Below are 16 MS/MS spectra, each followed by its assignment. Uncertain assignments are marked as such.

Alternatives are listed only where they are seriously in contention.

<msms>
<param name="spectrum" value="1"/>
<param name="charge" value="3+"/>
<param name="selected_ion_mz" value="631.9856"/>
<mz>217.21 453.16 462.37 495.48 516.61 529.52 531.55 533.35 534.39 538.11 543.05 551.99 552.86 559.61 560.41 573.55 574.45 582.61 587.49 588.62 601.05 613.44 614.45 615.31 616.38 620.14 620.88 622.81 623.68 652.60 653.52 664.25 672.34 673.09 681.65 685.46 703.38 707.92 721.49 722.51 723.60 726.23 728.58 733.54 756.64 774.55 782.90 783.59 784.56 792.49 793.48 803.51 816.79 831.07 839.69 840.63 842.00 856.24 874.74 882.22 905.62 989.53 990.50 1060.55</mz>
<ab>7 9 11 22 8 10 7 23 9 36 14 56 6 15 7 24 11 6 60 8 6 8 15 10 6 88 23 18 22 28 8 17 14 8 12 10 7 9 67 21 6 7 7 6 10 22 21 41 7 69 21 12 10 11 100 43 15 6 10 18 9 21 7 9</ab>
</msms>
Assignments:
533.35  y(5)
721.49  y(7)
792.49  y(8)
905.62  y(9)
453.16  y(9)^2
882.22  y(17)^2
803.51  b(7)
989.53  b(9)
495.48  b(9)^2
551.99  b(10)^2
587.49  b(11)^2
681.65  b(13)^2
831.07  b(16)^2
874.74  b(17)^2
217.21  y(2)-17
703.38  y(7)-18
543.05  b(10)-18^2
462.37  y(4) or b(4)
672.34  b(6)-18 or b(13)-18^2
707.92  b(14)-18^2 or y(14)-18^2
774.55  b(15)^2 or y(8)-18
534.39  y(5) 13C
722.51  y(7) 13C
793.48  y(8) 13C
990.50  b(9) 13C
Interpretation: MN[Deamidated]KSDLIDAIASTADLSK - good, 90%
Calculated mass: 1892.9401 Da; Mass error: -2.7 ppm; Share of listed intensity explained: 44%

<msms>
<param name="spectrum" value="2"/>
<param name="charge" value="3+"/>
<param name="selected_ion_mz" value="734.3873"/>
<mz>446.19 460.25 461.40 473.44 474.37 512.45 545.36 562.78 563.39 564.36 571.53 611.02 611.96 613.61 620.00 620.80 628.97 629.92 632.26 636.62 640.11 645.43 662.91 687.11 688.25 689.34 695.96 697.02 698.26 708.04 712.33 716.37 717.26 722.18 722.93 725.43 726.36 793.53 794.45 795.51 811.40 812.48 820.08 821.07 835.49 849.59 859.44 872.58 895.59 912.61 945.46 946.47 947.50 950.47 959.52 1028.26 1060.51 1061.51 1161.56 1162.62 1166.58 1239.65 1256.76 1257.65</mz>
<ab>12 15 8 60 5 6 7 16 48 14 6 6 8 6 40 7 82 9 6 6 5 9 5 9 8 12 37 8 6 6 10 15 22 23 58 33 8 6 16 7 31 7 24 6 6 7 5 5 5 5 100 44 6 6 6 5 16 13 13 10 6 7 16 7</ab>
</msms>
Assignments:
563.39  y(5)
945.46  y(9)
473.44  y(9)^2
1060.51  y(10)
1161.56  y(11)
645.43  y(12)^2
695.96  y(13)^2
712.33  b(6)
811.40  b(7)
912.61  b(8)
571.53  b(10)^2
1256.76  b(11)
628.97  b(11)^2
820.08  b(15)^2
545.36  y(5)-18
716.37  y(7)-17
793.53  b(7)-18
794.45  b(7)-17
620.00  b(11)-18^2
562.78  b(10)-17^2 or b(10)-18^2
564.36  y(5) 13C
795.51  b(7)-17 13C
812.48  b(7) 13C
946.47  y(9) 13C
1061.51  y(10) 13C
1162.62  y(11) 13C
1257.65  b(11) 13C
Interpretation: QKLDQVVTQTDPN[Deamidated]GIPYGVK - good, 90%
Calculated mass: 2200.1376 Da; Mass error: +1.1 ppm; Share of listed intensity explained: 64%

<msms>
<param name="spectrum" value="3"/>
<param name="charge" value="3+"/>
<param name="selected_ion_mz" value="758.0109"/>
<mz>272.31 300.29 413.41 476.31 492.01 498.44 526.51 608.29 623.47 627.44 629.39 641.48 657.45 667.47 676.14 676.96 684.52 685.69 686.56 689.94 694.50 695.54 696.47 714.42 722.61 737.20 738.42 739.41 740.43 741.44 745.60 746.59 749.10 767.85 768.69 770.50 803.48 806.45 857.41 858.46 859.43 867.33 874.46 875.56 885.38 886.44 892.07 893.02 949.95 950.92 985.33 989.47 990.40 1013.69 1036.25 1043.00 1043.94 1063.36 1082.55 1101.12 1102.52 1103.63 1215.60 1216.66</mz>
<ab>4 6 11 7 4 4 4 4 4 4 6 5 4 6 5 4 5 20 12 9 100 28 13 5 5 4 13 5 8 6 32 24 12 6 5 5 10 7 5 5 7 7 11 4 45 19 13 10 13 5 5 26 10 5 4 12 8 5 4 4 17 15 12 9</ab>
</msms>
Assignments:
694.50  y(12)^2
767.85  y(13)^2
803.48  y(14)^2
667.47  b(5)
738.42  b(6)
885.38  b(7)
629.39  y(5)-18
1102.52  y(9)-18
689.94  b(12)-18^2
739.41  b(6) 13C
886.44  b(7) 13C
1103.63  y(9)-18 13C
Interpretation: IDFYQAFPVADENN[Deamidated]TNEQR - speculative, 25%; else IDFYQAFPVADEN[Deamidated]NTNEQR - speculative, 15%; else IDFYQAFPVADENNTN[Deamidated]EQR - speculative, 10%
The doubt is over which residue is modified.

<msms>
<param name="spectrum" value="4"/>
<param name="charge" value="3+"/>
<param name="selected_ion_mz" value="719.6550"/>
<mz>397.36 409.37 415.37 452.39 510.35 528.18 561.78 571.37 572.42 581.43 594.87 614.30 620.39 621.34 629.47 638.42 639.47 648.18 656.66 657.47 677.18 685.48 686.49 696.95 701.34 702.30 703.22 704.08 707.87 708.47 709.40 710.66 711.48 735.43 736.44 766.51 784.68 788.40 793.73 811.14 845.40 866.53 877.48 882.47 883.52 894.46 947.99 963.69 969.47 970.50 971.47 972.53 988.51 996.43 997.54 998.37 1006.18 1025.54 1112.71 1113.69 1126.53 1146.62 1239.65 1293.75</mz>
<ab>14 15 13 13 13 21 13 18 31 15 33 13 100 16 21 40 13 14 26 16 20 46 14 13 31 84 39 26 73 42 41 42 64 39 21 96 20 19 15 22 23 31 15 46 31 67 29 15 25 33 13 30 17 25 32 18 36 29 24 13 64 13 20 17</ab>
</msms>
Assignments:
409.37  y(3)
572.42  y(4)
735.43  y(5)
882.47  y(6)
969.47  y(7)
685.48  y(12)^2
894.46  y(16)^2
972.53  y(17)^2
614.30  b(5)
701.34  b(6)
788.40  b(7)
845.40  b(8)
594.87  b(12)^2
638.42  b(13)^2
793.73  b(15)^2
1006.18  b(18)^2
629.47  b(13)-18^2
736.44  y(5) 13C
883.52  y(6) 13C
Interpretation: NVRDESSGN[Deamidated]GGNSFYYYVK - fair, 70%; else NVRDESSGNGGN[Deamidated]SFYYYVK - speculative, 25%
The doubt is over which residue is modified.

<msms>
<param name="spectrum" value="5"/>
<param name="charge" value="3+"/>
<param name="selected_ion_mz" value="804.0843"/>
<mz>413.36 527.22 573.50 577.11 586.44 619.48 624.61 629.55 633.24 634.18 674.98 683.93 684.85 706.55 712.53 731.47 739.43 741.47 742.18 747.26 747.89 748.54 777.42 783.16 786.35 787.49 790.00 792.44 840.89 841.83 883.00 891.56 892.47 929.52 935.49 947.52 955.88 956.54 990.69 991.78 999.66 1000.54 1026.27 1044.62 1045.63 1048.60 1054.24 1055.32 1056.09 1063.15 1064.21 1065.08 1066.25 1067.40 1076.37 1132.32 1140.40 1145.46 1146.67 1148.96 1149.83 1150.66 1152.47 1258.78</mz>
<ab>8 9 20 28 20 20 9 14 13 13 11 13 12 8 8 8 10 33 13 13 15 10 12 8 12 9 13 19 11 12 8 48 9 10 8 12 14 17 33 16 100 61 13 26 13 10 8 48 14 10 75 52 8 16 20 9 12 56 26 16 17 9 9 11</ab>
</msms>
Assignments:
586.44  y(5)
929.52  y(8)
1044.62  y(9)
1145.46  y(10)
573.50  y(10)^2
1258.78  y(11)
840.89  y(15)^2
891.56  y(16)^2
999.66  y(18)^2
1064.21  y(19)^2
413.36  b(4)
1152.47  b(11)
577.11  b(11)^2
633.24  b(12)^2
683.93  b(13)^2
741.47  b(14)^2
1076.37  b(20)^2
990.69  y(18)-18^2
1045.63  y(9) 13C
Interpretation: LGIESETGEHVLTN[Deamidated]DDILNVIK - firm, 98%
Calculated mass: 2409.2275 Da; Mass error: +1.5 ppm; Share of listed intensity explained: 45%

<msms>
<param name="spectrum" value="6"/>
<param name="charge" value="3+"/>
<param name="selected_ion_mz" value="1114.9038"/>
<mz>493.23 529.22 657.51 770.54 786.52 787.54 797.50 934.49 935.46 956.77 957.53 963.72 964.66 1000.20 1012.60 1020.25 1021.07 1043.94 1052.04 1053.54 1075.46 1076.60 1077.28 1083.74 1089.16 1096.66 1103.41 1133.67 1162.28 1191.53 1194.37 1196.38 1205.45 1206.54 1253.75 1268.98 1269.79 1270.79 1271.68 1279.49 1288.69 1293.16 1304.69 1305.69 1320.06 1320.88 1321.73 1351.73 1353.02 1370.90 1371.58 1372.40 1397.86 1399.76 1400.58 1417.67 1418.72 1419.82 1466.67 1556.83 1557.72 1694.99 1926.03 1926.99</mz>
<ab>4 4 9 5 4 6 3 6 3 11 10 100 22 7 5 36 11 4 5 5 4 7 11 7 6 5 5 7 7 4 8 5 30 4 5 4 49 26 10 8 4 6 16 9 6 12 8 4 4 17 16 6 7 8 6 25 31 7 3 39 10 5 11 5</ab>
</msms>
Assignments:
786.52  y(8)
956.77  y(10)
1397.86  y(14)
1926.03  y(20)
963.72  y(20)^2
1020.25  y(21)^2
1076.60  y(22)^2
1205.45  y(25)^2
1370.90  y(28)^2
934.49  b(8)
1191.53  b(11)
1304.69  b(12)
1417.67  b(13)
1194.37  b(23)^2
1279.49  b(25)^2
1196.38  y(25)-18^2
1399.76  b(13)-18
1269.79  y(13) or y(26)^2
935.46  b(8) 13C
1305.69  b(12) 13C
1400.58  b(13)-18 13C
1926.99  y(20) 13C
Interpretation: SEEEKTTESGLIIPGSASEKPSEGIIVAVGN[Deamidated]GR - fair, 75%

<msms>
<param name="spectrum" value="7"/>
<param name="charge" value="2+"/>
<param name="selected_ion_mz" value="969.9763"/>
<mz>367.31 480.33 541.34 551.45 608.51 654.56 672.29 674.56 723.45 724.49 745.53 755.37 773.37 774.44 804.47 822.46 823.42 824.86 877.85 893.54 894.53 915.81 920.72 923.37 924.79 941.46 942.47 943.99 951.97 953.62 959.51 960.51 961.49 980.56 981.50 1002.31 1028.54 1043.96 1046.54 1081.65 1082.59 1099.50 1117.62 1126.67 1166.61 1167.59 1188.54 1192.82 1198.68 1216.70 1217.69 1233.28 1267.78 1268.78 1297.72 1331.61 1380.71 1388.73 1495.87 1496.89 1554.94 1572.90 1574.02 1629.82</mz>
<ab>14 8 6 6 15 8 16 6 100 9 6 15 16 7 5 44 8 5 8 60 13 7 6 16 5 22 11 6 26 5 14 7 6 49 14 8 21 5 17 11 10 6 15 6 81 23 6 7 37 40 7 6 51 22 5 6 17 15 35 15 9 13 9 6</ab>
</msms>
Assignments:
367.31  y(3)
480.33  y(4)
551.45  y(5)
608.51  y(6)
723.45  y(7)
822.46  y(8)
893.54  y(9)
980.56  y(10)
1166.61  y(11)
1267.78  y(12)
1380.71  y(13)
1495.87  y(14)
672.29  b(7)
773.37  b(8)
959.51  b(9)
1046.54  b(10)
1117.62  b(11)
1216.70  b(12)
1331.61  b(13)
1388.73  b(14)
1572.90  b(16)
1629.82  b(17)
804.47  y(8)-18
541.34  b(6)-18
755.37  b(8)-18
941.46  b(9)-18
1028.54  b(10)-18
1099.50  b(11)-18
1198.68  b(12)-18
745.53  a(8)
724.49  y(7) 13C
774.44  b(8) 13C
823.42  y(8) 13C
894.53  y(9) 13C
942.47  b(9)-18 13C
960.51  b(9) 13C
981.50  y(10) 13C
1167.59  y(11) 13C
1217.69  b(12) 13C
1268.78  y(12) 13C
1496.89  y(14) 13C
1574.02  b(16) 13C
Interpretation: GDTAVDLTWSAVN[Deamidated]GAIGYK - firm, 99%
Calculated mass: 1937.9371 Da; Mass error: +0.5 ppm; Share of listed intensity explained: 83%

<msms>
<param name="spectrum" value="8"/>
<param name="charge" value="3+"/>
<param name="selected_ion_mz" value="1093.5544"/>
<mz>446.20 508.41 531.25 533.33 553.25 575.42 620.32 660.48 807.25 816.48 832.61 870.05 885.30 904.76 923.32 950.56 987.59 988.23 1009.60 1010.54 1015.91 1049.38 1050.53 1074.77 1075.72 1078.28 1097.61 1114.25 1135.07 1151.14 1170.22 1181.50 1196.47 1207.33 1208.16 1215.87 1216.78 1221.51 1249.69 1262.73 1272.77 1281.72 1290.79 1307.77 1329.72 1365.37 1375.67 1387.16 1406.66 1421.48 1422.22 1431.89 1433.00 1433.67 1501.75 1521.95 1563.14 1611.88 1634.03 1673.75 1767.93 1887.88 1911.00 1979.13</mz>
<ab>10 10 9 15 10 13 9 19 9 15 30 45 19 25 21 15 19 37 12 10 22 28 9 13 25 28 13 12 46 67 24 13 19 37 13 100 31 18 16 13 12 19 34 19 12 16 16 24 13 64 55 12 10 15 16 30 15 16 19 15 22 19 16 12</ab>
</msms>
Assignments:
1097.61  y(10)
1375.67  y(12)
1151.14  y(22)^2
1215.87  y(23)^2
1421.48  y(27)^2
508.41  b(5)
1406.66  b(13)
1009.60  b(20)^2
1078.28  y(21)-18^2
Interpretation: TFGMALNLEQDSVGAVVLGDYLHISEGNTVK picked at isotope +1 - good, 90%
Calculated mass: 3276.6336 Da; Share of listed intensity explained: 23%

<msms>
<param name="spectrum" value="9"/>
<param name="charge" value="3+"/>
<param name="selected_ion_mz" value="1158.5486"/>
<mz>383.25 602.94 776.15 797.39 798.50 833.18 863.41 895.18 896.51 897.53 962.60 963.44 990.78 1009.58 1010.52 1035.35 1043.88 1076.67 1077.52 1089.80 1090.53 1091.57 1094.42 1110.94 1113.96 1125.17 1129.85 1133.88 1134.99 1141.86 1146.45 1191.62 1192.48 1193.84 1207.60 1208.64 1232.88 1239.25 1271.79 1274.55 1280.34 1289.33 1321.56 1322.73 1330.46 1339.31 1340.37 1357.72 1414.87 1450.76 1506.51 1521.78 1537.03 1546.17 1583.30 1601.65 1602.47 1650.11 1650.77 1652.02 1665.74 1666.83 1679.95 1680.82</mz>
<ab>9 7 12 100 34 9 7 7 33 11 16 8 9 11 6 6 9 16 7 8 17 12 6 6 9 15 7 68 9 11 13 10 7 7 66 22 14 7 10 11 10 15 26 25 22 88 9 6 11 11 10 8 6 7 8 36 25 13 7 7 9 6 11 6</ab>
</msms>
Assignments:
1089.80  y(23)^2
1146.45  y(24)^2
1650.11  b(35)^2
Interpretation: TTLHGLGGDDTLIGGSTDDTLIGGAGNDTLTGEDGR picked at isotope +1 - fair, 80%

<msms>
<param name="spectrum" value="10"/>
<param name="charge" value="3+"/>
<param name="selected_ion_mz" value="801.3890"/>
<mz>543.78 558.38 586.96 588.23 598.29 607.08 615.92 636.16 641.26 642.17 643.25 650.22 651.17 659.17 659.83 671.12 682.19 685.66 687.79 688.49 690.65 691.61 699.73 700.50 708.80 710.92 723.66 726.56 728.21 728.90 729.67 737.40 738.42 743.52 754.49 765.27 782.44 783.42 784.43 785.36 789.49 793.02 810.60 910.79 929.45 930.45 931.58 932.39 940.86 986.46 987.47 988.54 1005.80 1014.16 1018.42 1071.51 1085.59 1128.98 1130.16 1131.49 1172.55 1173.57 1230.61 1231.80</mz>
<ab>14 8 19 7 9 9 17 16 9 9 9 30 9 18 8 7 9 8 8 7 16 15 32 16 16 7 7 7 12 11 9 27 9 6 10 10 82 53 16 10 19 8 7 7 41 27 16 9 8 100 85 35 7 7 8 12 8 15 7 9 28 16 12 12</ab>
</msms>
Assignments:
782.44  y(6)
929.45  y(7)
986.46  y(8)
1085.59  y(9)
1172.55  y(10)
586.96  y(10)^2
558.38  b(5)
1018.42  b(9)
1131.49  b(10)
1230.61  b(11)
615.92  b(11)^2
659.17  b(12)^2
708.80  b(13)^2
737.40  b(14)^2
940.86  b(17)^2
1071.51  b(19)^2
1128.98  b(20)^2
650.22  b(12)-18^2
783.42  y(6) 13C
930.45  y(7) 13C
1173.57  y(10) 13C
Interpretation: TTLKNDN[Deamidated]DDIVSVGFPYFNNK - tentative, 60%; else TTLKN[Deamidated]DNDDIVSVGFPYFNNK - speculative, 30%
The doubt is over which residue is modified.

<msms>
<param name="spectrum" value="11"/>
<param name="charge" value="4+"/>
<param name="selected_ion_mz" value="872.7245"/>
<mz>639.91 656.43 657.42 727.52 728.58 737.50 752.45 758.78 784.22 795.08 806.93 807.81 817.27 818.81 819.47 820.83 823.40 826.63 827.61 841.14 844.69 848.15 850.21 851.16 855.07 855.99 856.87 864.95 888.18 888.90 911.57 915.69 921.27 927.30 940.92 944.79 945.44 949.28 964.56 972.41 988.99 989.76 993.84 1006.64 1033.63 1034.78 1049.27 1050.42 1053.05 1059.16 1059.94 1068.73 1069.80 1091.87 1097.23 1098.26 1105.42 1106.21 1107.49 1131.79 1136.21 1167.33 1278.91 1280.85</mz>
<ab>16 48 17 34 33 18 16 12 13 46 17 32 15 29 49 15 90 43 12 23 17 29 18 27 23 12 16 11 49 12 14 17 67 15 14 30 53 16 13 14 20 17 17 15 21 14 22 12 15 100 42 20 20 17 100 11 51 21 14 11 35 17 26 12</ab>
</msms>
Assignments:
656.43  y(6)
727.52  y(7)
826.63  y(8)
1068.73  y(10)
1278.91  y(12)
1049.27  y(19)^2
1059.16  y(30)^3
1097.23  y(31)^3
1033.63  b(10)
888.18  b(25)^3
1105.42  b(21)^2 or b(32)^3
657.42  y(6) 13C
827.61  y(8) 13C
1034.78  b(10) 13C
Interpretation: VVNPLGKPIDGKGDIDTQHSHPLEIVAPGVIDR picked at isotope +1 - firm, 98%
Calculated mass: 3485.8631 Da; Share of listed intensity explained: 33%

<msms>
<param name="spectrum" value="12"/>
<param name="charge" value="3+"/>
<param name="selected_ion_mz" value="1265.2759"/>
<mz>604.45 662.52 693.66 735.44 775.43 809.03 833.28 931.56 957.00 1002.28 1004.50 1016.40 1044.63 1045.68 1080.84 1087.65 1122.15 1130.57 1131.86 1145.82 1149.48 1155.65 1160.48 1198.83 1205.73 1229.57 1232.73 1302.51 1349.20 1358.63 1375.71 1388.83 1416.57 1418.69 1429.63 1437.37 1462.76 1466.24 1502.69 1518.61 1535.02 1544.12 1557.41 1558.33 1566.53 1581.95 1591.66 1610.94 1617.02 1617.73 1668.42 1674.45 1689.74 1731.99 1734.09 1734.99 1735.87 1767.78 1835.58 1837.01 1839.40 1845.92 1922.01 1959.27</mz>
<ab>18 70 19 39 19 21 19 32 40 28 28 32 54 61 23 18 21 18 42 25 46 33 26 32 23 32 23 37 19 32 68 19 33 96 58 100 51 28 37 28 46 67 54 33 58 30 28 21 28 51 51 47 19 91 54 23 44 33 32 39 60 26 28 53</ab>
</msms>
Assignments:
662.52  y(6)
775.43  y(7)
1044.63  y(10)
1731.99  y(16)
1845.92  y(17)
1959.27  y(18)
1130.57  y(21)^2
1767.78  y(33)^2
604.45  b(7)
1734.09  b(17)
1566.53  b(30)^2
809.03  y(15)^2 or b(16)-18^2
1145.82  y(11) or b(22)^2
1617.02  y(15) or b(31)^2
1734.99  b(17) 13C
Interpretation: ASTGDGDDKNTEQTITVTLNDLNDETPTAITLTGDR picked at isotope +1 - tentative, 40%; else ASTGDGDDKN[Deamidated]TEQTITVTLNDLNDETPTAITLTGDR - tentative, 40%; else ASTGDGDDKNTEQ[Deamidated]TITVTLNDLNDETPTAITLTGDR - speculative, 5%
Either deamidation, or the instrument picked a heavier isotope.

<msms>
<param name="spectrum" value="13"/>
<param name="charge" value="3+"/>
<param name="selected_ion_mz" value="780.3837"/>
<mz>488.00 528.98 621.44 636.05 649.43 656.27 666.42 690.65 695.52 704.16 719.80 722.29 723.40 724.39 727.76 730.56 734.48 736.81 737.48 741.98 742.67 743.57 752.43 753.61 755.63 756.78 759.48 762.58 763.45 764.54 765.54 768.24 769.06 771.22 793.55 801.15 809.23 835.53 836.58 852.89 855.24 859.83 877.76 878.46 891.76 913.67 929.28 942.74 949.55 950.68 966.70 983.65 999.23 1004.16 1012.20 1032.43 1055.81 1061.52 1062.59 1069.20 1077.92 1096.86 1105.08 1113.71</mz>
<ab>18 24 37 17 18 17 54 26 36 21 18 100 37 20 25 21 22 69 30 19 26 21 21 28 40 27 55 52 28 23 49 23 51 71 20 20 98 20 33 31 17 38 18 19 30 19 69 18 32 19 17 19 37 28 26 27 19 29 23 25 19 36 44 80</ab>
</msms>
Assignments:
722.29  y(6)
835.53  y(7)
949.55  y(8)
666.42  y(12)^2
765.54  y(14)^2
809.23  y(15)^2
859.83  y(16)^2
950.68  y(8) 13C
Interpretation: YTEN[Deamidated]ITSPTVGLLNIGEEEMK - tentative, 50%; else YTENITSPTVGLLNIGEEEMK picked at isotope +1 - speculative, 5%
Either deamidation, or the instrument picked a heavier isotope.

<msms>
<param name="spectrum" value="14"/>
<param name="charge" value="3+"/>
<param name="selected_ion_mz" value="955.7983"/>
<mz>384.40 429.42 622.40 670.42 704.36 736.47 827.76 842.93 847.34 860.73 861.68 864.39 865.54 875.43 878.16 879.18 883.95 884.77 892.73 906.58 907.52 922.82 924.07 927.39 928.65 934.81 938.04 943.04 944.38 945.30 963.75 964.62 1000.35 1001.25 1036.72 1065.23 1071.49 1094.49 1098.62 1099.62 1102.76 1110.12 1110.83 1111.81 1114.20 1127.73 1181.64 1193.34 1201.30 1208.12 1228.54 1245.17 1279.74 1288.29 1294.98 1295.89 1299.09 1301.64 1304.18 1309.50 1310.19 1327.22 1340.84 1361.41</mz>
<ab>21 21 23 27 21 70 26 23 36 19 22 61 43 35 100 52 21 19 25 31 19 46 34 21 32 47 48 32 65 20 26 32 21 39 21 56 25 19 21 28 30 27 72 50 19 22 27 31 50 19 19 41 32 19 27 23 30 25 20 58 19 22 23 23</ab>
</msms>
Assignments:
622.40  y(6)
736.47  y(7)
864.39  y(8)
963.75  y(9)
1110.83  y(10)
1181.64  y(11)
883.95  y(16)^2
1299.09  y(24)^2
1327.22  y(25)^2
1099.62  b(11)
1228.54  b(12)
842.93  b(16)^2
1245.17  b(24)^2
1309.50  b(25)^2
1102.76  y(20)-18^2
865.54  y(8) 13C
Interpretation: VIGN[Deamidated]SGDKVDIELNDNAFVQNSASETK - tentative, 60%; else VIGNSGDKVDIELN[Deamidated]DNAFVQNSASETK - speculative, 15%; else VIGNSGDKVDIELNDN[Deamidated]AFVQNSASETK - speculative, 10%
The doubt is over which residue is modified.

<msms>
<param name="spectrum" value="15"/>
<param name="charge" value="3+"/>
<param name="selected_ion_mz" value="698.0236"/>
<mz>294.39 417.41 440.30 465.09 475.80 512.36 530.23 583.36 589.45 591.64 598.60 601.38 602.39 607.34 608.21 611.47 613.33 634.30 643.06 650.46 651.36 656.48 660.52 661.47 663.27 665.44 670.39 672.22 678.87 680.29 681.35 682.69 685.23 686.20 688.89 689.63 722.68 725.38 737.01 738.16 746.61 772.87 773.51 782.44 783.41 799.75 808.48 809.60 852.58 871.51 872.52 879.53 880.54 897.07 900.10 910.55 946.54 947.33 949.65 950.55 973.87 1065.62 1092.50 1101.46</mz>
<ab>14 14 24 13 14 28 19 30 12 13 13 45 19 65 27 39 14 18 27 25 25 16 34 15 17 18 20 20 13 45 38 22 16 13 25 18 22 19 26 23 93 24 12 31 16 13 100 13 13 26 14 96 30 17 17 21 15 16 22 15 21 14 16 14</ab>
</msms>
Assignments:
650.46  y(5)
808.48  y(7)
879.53  y(8)
440.30  y(8)^2
660.52  y(12)^2
746.61  y(14)^2
946.54  y(18)^2
601.38  b(6)
773.51  b(8)
607.34  b(12)^2
643.06  b(13)^2
900.10  b(18)^2
512.36  b(5)-18
583.36  b(6)-18
602.39  b(6) 13C
809.60  y(7) 13C
880.54  y(8) 13C
Interpretation: SITDLAGN[Deamidated]VNNIASADQIFK - speculative, 35%; else SITDLAGNVN[Deamidated]NIASADQIFK - speculative, 30%; else SITDLAGNVNN[Deamidated]IASADQIFK - speculative, 30%
The doubt is over which residue is modified.

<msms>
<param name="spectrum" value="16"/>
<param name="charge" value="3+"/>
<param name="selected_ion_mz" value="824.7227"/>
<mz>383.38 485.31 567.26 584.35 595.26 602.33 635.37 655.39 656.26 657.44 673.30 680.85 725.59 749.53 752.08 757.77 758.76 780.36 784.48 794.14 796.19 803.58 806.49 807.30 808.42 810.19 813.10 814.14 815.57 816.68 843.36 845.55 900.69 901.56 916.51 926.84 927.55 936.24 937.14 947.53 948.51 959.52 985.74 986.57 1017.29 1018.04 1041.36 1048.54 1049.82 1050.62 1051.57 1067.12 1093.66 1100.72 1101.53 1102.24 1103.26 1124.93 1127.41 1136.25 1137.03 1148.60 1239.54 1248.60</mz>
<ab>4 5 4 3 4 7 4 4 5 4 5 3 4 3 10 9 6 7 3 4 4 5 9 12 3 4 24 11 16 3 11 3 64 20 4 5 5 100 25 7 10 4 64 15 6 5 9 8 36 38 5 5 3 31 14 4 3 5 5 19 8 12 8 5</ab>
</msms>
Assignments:
635.37  y(7)
843.36  y(16)^2
900.69  y(17)^2
936.24  y(18)^2
985.74  y(19)^2
1049.82  y(20)^2
1100.72  y(21)^2
1136.25  y(22)^2
602.33  b(6)
673.30  b(7)
845.55  b(9)
807.30  b(15)^2
584.35  b(6)-18
655.39  b(7)-18
656.26  b(7)-17
757.77  y(14)^2 or y(22)^3
Interpretation: SNATEVAN[Deamidated]GITYDIYSHASASTAK - fair, 80%

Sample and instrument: Species listed for the study: Bathymodiolus thermophilus and Bathymodiolus azoricus. Experimental condition: material: gill tissue. Digestion: trypsin. Low-resolution MS/MS; allow 0.5 m/z on fragment masses.